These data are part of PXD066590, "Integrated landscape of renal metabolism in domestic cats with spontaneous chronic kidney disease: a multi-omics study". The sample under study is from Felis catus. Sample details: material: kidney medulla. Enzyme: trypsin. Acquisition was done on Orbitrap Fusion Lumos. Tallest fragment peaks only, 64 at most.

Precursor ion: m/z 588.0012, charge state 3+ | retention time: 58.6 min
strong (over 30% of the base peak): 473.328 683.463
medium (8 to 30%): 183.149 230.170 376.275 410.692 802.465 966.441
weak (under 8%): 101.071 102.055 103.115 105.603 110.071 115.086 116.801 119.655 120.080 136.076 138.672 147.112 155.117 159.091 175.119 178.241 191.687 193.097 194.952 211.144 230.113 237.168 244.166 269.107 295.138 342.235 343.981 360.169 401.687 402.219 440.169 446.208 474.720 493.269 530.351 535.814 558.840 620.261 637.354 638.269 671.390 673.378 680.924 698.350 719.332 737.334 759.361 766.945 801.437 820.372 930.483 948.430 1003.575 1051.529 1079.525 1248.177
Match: MHGGGPTVTAGLPLPK(tmt) [very high]
Mods: a TMT 6/10/11-plex tag on K16
Elemental formula: C76[13C]4H133N20[15N]O21S
Calculated monoisotopic mass: 1760.9810 Da
Backbone bonds with an ion: 8 of 15
Protein match: C-1-tetrahydrofolate synthase, cytoplasmic (MTHFD1, A0ABI8A560)
Residues: 706-721
Order not fixed by the main ion series: M1-H2, P6-T7, T9-G11, P13-L14
Peak annotations:
473.328 y2
683.463 y4
966.441 b11
183.149 int(LP-CO)
376.275 y1
230.170 whole tag
410.692 b9-H2O++
737.334 b8
237.168 y2++
638.269 b7
211.144 int(LP)
820.372 b9-H2O
1079.525 b12
110.071 Imm-H
620.261 b7-H2O
269.107 b2
230.113 int(TAG)
948.430 b11-H2O
446.208 b10-H2O++
1051.529 a12
360.169 b8-H2O++
719.332 b8-H2O
474.720 b11-H2O++
342.235 y4++
440.169 b5